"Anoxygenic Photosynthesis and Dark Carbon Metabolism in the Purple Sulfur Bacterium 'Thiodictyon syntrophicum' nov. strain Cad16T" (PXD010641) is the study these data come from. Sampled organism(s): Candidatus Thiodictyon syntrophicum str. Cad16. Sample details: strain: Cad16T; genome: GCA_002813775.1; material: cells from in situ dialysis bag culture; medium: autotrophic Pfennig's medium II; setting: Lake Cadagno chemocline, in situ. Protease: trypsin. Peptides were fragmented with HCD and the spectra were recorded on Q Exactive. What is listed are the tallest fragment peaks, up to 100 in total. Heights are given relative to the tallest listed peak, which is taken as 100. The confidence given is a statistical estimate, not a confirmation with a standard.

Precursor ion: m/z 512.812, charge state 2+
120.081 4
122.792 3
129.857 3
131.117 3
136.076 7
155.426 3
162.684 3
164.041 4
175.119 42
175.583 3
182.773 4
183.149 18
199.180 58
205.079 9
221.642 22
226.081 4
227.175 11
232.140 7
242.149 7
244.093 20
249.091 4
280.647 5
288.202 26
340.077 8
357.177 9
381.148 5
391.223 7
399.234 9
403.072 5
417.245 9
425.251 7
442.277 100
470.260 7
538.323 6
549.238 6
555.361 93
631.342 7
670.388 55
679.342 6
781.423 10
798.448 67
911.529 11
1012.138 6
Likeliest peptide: ILQDIPIGR 99%
PTMs: none
Calculated mass: 1023.6077 Da
Matched intensity: 75%
Bonds covered: 7 of 8
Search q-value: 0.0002
From protein: Ketoreductase domain-containing protein (THSYN_19515, A0A2K8UBJ6)
Location: 219-227
Species: Candidatus Thiodictyon
Precursor neutral mass: 1023.609 Da
Fragment assignments:
175.12: y1
199.18: a2
221.64: y4++
227.18: b2
232.14: y2
242.15: internal LQ
244.09: internal QD
357.18: internal LQD
425.25: y4-NH3
442.28: y4
470.26: b4
555.36: y5
670.39: y6
781.42: y7-NH3
798.45: y7
911.53: y8